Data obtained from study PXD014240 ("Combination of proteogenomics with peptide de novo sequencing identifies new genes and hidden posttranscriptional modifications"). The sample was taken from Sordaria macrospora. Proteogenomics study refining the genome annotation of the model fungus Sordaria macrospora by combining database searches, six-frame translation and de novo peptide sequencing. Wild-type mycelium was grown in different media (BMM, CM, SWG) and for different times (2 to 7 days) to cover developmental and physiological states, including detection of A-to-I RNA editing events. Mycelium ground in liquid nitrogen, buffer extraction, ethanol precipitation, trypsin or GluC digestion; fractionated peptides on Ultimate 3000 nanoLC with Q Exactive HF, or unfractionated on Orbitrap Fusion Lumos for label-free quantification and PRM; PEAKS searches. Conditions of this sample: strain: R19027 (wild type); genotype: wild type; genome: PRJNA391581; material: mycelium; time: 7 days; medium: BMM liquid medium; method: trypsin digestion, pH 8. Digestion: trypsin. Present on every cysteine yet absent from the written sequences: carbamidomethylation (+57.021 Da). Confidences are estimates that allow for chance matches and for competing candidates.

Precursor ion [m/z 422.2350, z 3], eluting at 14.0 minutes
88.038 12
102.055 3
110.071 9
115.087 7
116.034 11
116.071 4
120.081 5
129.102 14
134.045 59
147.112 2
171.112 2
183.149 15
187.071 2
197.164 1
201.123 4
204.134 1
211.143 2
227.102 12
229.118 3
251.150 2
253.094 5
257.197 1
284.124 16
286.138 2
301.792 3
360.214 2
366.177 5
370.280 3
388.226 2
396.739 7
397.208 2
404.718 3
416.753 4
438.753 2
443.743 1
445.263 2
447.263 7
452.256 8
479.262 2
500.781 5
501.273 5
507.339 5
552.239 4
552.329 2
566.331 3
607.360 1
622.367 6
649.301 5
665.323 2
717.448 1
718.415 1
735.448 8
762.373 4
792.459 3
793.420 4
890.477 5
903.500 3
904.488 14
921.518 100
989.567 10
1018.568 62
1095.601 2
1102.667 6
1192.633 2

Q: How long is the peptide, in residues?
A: Number of residues: 11.

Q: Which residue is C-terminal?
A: Aspartate, D.

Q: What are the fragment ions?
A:
imm D: 88.038
imm E: 102.055
imm H: 110.071
y1-H2O: 116.034
b2++: 129.102
y1: 134.045
int(LG): 171.112
int(PI-CO): 183.149
int(GE): 187.071
int(PI): 211.143
int(EP): 227.102
y2-H2O: 229.118
int(LH): 251.150
int(HD): 253.094
b2: 257.197
int(GEP): 284.124
int(DLG): 286.138
int(LHD): 366.177
b3: 370.280
b7-NH3++: 388.226
b7++: 396.739
int(LGEP): 397.208
b8-H2O++: 452.256
int(LHDL): 479.262
b9-H2O++: 500.781
b9-NH3++: 501.273
b4: 507.339
b10++: 566.331
b5: 622.367
b6: 735.448
b8-H2O: 903.500
b8-NH3: 904.488
b8: 921.518
b9: 1018.568

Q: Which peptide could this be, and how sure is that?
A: KKLHDLGEPID 99%

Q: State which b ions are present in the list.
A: b2, b3, b4, b5, b6, b7, b8, b9 and b10.

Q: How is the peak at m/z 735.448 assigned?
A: The signal at m/z 735.448 is annotated b6: the first 6 residues (KKLHDL), charge 1+.

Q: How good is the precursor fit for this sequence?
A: Calculation gives m/z 422.2347, hence an error of +0.7 ppm.

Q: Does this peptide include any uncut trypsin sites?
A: Yes, 2; the enzyme did not cut after K1 and K2.